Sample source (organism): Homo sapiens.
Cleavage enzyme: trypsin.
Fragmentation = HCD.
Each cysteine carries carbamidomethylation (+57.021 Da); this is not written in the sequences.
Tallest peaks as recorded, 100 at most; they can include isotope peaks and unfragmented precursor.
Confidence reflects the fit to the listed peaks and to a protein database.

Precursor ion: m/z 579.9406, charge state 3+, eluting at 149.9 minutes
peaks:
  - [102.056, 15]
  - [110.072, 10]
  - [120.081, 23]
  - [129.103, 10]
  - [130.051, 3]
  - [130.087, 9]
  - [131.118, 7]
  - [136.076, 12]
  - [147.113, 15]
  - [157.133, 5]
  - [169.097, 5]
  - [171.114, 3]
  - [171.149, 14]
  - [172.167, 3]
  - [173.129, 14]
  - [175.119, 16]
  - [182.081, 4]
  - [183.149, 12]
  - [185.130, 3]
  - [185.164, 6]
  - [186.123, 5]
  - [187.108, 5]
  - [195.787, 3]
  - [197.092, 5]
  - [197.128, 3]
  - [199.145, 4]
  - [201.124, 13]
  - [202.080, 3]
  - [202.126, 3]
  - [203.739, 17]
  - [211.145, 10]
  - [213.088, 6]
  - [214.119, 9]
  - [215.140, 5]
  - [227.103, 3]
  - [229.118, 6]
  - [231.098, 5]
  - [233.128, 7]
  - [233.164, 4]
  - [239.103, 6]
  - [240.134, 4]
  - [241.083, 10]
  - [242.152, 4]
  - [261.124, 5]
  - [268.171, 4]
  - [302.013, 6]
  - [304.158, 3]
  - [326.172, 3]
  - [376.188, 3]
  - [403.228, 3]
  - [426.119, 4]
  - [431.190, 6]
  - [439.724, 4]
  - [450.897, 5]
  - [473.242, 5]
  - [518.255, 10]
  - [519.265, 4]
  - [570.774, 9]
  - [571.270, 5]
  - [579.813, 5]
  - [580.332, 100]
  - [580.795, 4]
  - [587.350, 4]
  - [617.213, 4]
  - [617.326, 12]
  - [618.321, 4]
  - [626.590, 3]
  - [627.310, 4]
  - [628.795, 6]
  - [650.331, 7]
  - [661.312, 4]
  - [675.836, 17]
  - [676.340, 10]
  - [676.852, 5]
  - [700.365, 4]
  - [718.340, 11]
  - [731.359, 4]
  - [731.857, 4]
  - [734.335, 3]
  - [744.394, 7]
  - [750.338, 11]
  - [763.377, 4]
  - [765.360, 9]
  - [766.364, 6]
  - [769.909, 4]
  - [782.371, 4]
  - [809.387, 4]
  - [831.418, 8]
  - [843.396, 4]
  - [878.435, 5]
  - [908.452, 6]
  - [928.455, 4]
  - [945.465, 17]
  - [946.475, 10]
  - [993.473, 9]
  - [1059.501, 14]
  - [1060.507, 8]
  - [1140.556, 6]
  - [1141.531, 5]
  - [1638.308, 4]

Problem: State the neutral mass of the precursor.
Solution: Applying (m/z − 1.00728) × 3 yields 1736.800 Da.

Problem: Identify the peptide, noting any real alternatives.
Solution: EEEPLFDIDSEMRK - confident, 99%

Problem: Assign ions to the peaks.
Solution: 102.056 a1, 120.081 imm(F), 129.103 y1-H2O, 130.087 y1-NH3, 147.113 y1, 231.098 a2, 241.083 b2-H2O, 376.188 int(LFD), 439.724 y7++, 450.897 y11+++, 473.242 int(PLFD), 570.774 y9++, 571.270 y9++ isotope, 618.321 y10-H2O++, 627.310 y10++, 650.331 y5, 675.836 y11++, 676.340 y11++ isotope, 731.359 y12-H2O++, 731.857 y12-NH3++, 765.360 y6, 766.364 y6 isotope, 878.435 y7, 993.473 y8, 1140.556 y9